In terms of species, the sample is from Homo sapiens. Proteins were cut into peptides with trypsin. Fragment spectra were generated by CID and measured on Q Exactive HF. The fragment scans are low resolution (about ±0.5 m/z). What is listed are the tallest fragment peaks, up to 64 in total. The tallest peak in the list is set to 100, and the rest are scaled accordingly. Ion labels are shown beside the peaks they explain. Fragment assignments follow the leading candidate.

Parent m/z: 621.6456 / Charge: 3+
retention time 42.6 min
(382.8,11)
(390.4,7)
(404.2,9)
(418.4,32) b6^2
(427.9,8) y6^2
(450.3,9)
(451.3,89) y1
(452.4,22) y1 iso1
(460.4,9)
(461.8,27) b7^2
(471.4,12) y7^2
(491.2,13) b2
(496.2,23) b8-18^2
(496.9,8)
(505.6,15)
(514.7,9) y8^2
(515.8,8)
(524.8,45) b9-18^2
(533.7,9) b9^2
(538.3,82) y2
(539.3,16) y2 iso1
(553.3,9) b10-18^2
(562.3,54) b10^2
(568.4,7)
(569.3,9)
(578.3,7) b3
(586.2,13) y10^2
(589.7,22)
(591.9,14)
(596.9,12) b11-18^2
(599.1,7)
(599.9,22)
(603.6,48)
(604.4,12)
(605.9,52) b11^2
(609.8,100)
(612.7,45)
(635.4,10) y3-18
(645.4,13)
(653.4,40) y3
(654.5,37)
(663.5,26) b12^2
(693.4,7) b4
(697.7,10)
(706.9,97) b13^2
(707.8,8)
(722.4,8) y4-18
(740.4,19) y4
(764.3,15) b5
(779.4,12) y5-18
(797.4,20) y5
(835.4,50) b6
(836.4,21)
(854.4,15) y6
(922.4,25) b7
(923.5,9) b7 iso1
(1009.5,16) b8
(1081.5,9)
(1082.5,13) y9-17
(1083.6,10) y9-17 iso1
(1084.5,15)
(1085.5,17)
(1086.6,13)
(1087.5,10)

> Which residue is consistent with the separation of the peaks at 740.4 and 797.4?
The gap is 57.0, which matches glycine (G), residue mass 57.0.

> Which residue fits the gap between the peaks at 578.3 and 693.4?
The gap equals 115.1 and corresponds to aspartate (D), which has a residue mass of 115.0.

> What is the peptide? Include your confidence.
[TMTpro]-ADSDAASSGGSDSK[TMTpro]
Confidence: confident

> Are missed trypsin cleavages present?
None were missed.

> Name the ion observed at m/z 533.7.
mz=533.7; ion=b9^2; description=the first 9 residues (ADSDAASSG), charge 2+

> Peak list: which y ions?
y1, y2, y3, y4, y5, y6, y7, y8 and y10.